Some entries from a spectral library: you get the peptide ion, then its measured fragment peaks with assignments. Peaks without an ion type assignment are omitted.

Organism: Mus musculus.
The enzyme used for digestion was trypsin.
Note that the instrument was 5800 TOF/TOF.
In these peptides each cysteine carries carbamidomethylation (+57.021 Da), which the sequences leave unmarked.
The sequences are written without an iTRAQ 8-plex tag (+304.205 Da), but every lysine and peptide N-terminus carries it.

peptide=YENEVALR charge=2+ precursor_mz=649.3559
(136.076 52) "immonium Y"
(158.093 10) "y1-NH3"
(175.118 28) "y1"
(359.238 4) "y3"
(440.276 9) "a1"
(458.309 5) "y4"
(468.278 5) "b1"
(597.312 8) "b2"
(640.346 5) "precursor-H2O++"
(684.366 4) "y6-NH3"
(701.394 11) "y6"
(711.355 8) "b3"
(812.421 8) "y7-H2O"
(830.435 23) "y7"
(840.409 15) "b4"
(939.476 5) "b5"
(993.501 44) "b6-NH3"
(1010.513 7) "b6"
(1297.708 100) "precursor"
Posterior probability: 99%

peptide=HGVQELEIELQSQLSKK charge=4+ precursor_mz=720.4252
(110.074 93) "immonium H"
(221.637 12) "b1++"
(451.314 20) "y1"
(485.831 18) "y3++"
(499.296 13) "b2"
(705.439 17) "y7-NH3++"
(770.487 22) "y8++"
(855.461 100) "b5"
(1097.594 84) "b7"
(1298.830 46) "y6"
(1782.101 44) "y10"
Posterior probability: 98%